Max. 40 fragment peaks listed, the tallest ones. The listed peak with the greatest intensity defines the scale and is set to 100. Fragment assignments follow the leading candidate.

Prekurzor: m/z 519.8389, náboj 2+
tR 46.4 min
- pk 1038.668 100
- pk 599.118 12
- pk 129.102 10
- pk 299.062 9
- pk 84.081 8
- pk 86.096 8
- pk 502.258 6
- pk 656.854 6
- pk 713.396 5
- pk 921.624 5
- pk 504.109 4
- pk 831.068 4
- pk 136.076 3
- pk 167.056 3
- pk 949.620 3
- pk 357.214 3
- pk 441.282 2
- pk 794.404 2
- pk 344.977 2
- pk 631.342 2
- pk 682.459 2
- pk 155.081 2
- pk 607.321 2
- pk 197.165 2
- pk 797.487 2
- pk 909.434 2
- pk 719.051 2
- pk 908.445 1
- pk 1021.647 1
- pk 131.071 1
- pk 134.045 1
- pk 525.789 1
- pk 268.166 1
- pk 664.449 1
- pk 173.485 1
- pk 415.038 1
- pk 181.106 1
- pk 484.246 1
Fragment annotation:
y4 357.214
y8 797.487
b4 441.282
b6 682.459
b9 949.620
b6-H2O 664.449
a9 921.624
parent 1038.668
imm(K-NH3) 84.081
imm(L/I) 86.096
Call: KIQAKLPGIA (confidence 90%)
PTMs: none
Chemical formula: C48H87N13O12
Precursor mass error: +3.4 ppm
Matched intensity: 60%
Cleavages seen: 4 of 9
Protein: Reticulon-3 (RTN3, O95197)
Taxon: Homo sapiens
Neutral mass: 1037.663 Da
Residues whose order the peaks leave open: K1-I2, Q3-A4, K5-L6, P7-I9

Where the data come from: Derived from Homo sapiens. The sample: run type: fraction series; strain: SK-N-MC expressing HLA-A*02:01; material: cells; health: Ewing sarcoma; treatment: untreated; extract: HLA class I peptides (bb7.2 immunoprecipitation); fraction: 8. Measurement was carried out with no protease digestion. The experiment used Orbitrap Fusion as its mass spectrometer.